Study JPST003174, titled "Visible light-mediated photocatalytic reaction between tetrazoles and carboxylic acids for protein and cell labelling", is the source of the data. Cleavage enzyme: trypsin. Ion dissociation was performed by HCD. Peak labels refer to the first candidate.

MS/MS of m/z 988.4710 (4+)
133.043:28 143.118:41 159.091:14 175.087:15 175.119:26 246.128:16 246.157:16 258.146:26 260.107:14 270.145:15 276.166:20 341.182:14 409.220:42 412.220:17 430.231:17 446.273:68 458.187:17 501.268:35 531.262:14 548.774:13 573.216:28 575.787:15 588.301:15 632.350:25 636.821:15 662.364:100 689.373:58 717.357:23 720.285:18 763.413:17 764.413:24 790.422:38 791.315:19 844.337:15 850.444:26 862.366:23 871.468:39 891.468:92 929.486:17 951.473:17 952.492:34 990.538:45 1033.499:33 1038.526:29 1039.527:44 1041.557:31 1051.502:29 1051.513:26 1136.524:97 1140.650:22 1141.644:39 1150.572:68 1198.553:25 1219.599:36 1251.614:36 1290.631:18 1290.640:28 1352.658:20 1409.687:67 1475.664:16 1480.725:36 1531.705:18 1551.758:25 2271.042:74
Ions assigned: y1 175.119 | y2 276.166 | y4 446.273 | y5 632.350 | y6 689.373 | y7 790.422 | y8 891.468 | y9 990.538 | y10^2+ 575.787 | y11 1251.614 | y12 1352.658 | y13 1409.687 | y14 1480.725 | y15 1551.758 | y22 2271.042 | b2 258.146 | b4 430.231 | b5 501.268 | b6 588.301 | b10 1051.502 | b11 1150.572 | b3-H2O 341.182 | b4-H2O 412.220 | b7-H2O 717.357 | b10-H2O 1033.499 | b12-H2O 1219.599 | b13-H2O 1290.631 | a1 143.118 | internal VC[Carbamidomethyl] 260.107 | internal PSASD 458.187 | internal PSASDD 573.216 | imm. C(cam) 133.043 | imm. W 159.091
Likeliest peptide: [Carbamidomethyl]-LSTAASFSQTVSAVC[Carbamidomethyl]LPSASDDFAAGTTC[Carbamidomethyl]VTTGWGLTR
Estimated confidence: 60%
Neutral mass: 3949.855 Da